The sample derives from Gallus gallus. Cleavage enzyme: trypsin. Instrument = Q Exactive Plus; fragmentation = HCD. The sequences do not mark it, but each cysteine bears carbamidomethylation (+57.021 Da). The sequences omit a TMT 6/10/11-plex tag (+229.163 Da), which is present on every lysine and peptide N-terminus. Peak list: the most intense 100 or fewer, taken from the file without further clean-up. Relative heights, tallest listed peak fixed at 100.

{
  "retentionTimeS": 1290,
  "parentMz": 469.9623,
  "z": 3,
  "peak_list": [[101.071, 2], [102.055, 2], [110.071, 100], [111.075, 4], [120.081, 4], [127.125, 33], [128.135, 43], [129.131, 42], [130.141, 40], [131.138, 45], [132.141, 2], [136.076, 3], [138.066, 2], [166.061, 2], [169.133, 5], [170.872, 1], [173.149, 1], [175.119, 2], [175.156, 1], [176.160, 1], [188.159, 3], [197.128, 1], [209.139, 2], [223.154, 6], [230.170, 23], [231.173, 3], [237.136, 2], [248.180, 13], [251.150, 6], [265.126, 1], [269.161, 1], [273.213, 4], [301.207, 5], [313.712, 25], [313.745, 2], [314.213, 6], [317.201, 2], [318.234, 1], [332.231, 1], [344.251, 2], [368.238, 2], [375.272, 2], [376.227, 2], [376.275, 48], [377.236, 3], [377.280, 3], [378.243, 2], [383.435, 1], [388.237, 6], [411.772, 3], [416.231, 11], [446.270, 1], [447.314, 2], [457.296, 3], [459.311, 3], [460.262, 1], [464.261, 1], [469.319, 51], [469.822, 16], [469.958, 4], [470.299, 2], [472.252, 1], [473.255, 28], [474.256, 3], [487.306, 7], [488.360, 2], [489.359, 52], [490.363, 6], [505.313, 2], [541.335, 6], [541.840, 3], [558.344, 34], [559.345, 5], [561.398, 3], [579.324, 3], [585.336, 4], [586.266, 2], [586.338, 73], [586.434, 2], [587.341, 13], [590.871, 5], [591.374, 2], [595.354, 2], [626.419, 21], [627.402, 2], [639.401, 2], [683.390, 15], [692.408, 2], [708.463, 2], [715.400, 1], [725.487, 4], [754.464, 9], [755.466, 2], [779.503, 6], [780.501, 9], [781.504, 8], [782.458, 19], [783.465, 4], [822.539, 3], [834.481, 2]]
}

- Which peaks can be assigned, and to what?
  376.275 = y1 +K, 489.359 = y2 +L, 626.419 = y3 +H, 313.712 = y3++, 725.487 = y4 +V, 822.539 = y5 +P, 411.772 = y5++, 301.207 = b1 +A, 416.231 = b2 +D, 473.255 = b3 +G, 586.338 = b4 +L, 683.390 = b5 +P, 782.458 = b6 +V, 460.262 = b7++ +H, 708.463 = y4-NH3, 273.213 = a1, 388.237 = a2, 558.344 = a4, 754.464 = a6, 469.958 = parent+++, 169.133 = internal PV-CO, 197.128 = internal PV, 209.139 = internal VH-CO, 223.154 = internal HL-CO, 237.136 = internal VH, 251.150 = internal HL, 110.071 = immonium H, 230.170 = whole tag, 127.125 = tag reporter, 128.135 = tag reporter, 129.131 = tag reporter, 130.141 = tag reporter, 131.138 = tag reporter, 111.075 = immonium H iso1, 132.141 = tag reporter iso1, 231.173 = whole tag iso1, 314.213 = y3++ iso1, 377.280 = y1 iso1, 474.256 = b3 iso1, 490.363 = y2 iso1, 559.345 = a4 iso1, 587.341 = b4 iso1, 755.466 = a6 iso1, 783.465 = b6 iso1

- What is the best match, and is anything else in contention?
    ADGLPVHLK [almost certain, 99%]

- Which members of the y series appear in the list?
  y1, y2, y3, y4 and y5.